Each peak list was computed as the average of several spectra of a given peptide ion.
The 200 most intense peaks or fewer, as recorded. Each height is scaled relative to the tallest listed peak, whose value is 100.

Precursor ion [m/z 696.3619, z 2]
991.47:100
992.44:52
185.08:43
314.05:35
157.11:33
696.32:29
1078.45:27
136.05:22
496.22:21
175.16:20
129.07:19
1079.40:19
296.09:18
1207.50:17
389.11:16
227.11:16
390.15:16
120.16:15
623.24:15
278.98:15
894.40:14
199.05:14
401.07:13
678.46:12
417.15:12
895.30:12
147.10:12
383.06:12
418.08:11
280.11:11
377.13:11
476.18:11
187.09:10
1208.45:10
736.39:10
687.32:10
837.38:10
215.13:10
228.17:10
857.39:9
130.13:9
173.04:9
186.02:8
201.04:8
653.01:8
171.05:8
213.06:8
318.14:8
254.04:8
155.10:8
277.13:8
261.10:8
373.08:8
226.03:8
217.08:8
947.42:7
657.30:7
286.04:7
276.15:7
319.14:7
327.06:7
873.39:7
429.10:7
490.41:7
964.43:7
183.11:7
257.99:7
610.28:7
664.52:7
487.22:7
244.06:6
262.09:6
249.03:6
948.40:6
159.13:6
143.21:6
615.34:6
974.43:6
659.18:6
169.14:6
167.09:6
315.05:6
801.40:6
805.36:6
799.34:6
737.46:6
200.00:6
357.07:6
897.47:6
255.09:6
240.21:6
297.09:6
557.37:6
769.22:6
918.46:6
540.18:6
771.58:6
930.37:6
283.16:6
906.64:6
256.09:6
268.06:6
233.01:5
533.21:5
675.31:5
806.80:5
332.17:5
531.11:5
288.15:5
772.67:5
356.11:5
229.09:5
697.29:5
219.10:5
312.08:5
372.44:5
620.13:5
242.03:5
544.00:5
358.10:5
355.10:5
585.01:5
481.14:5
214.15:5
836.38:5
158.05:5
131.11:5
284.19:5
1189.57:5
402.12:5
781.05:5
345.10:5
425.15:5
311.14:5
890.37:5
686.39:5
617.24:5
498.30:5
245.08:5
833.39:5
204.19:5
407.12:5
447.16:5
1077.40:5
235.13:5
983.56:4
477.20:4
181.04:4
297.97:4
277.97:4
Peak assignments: 175.16 y1 +R; 276.15 y2 +T; 377.13 y3 +T; 476.18 y4 +V; 623.24 y5 +F; 736.39 y6 +L; 837.38 y7 +T; 894.40 y8 +G; 991.47 y9 +P; 496.22 y9(2+); 1078.45 y10 +S; 1207.50 y11 +E; 653.01 y12(2+) +P; 185.08 b2 +SP; 314.05 b3 +E; 401.07 b4 +S; 769.22 b8; 974.43 y9-17; 167.09 b2-18; 296.09 b3-18; 383.06 b4-18; 286.04 a3; 373.08 a4; 157.11 a2 or y1-18; 687.32 precursor-18(2+); 402.12 b4 isotope; 477.20 y4 isotope; 737.46 y6 isotope; 992.44 y9 isotope; 1079.40 y10 isotope; 1208.45 y11 isotope
Candidates, best first:
#1 SPESPGTLFVTTR (99%)
Formula: C61H98N16O21
Monoisotopic mass: 1390.7092 Da
Share of listed intensity explained: 40%
Bond coverage: 12 of 12
Order not fixed by the main ion series: none

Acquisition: Sample organism: Zea mays. Fragmentation mode: HCD. MS2 resolution: low (0.5 m/z tolerance).